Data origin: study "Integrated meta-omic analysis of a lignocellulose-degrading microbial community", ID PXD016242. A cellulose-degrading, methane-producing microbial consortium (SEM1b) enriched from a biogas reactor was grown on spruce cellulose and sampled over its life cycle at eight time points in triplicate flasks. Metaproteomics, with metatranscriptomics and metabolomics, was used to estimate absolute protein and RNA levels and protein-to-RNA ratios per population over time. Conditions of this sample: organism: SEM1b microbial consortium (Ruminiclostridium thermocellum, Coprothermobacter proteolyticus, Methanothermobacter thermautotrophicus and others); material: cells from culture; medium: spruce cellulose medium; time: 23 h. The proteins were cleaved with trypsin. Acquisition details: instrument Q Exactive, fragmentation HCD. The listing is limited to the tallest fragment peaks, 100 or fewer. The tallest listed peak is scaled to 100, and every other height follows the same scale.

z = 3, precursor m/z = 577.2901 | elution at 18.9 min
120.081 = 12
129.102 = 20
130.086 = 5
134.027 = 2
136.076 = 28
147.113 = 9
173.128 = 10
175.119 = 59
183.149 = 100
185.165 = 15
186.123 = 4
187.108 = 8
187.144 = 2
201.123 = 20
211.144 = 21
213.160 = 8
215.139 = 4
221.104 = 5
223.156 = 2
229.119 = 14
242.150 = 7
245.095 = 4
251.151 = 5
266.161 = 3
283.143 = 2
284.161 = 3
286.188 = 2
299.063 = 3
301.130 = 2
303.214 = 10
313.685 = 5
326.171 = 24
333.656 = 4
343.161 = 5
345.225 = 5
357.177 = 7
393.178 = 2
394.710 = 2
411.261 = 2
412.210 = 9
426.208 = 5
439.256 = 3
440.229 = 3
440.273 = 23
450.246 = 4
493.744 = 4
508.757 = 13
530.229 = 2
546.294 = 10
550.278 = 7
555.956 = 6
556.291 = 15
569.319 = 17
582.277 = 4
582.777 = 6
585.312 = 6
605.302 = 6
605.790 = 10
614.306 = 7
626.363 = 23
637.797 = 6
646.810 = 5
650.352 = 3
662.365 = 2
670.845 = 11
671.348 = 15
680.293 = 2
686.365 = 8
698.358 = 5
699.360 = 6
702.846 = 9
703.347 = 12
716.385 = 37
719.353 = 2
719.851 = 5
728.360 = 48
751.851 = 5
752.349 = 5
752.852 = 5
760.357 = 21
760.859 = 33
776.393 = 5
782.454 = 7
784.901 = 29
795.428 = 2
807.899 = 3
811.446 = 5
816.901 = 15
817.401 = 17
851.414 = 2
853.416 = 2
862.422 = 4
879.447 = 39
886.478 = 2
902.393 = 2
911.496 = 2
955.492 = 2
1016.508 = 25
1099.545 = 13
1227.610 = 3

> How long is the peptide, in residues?
A total of 13 residues.

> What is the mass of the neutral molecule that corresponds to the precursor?
In daltons, 1728.848, from (m/z − 1.00728) × 3.

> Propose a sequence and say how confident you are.
PLDLQM(+15.99)HYFEHKR, firm, 99%

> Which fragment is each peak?
120.081: imm F
136.076: imm Y
175.119: y(1)
183.149: a(2)
201.123: internal-LD-CO
211.144: b(2)
229.119: internal-LD
242.150: internal-LQ
266.161: internal-HK
286.188: y(2)-NH3
301.130: internal-HY
303.214: y(2)
326.171: b(3)
357.177: internal-DLQ
411.261: a(4)
426.208: b(7)^2
439.256: b(4)
440.229: y(6)^2
440.273: y(3)
508.757: y(7)^2
550.278: y(8)-CH4SO^2
555.956: parent-CH4SO^3
569.319: y(4)
582.277: y(8)^2
582.777: y(8)^2+i
637.797: y(9)-NH3^2
650.352: b(6)-CH4SO
670.845: y(10)-CH4SO^2
671.348: y(10)-CH4SO^2+i
699.360: y(5)-NH3
702.846: y(10)^2
703.347: y(10)^2+i
716.385: y(5)
728.360: y(11)-CH4SO^2
751.851: y(11)-NH3^2
752.349: y(11)-NH3^2+i
752.852: y(11)-NH3^2+2i
760.357: y(11)^2
760.859: y(11)^2+i
784.901: y(12)-CH4SO^2
807.899: y(12)-H2O^2
816.901: y(12)^2
817.401: y(12)^2+i
851.414: b(7)
862.422: y(6)-NH3
879.447: y(6)
1016.508: y(7)
1099.545: y(8)-CH4SO
1227.610: y(9)-CH4SO

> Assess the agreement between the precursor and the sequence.
Theoretical m/z 577.2875; mass error +4.5 ppm.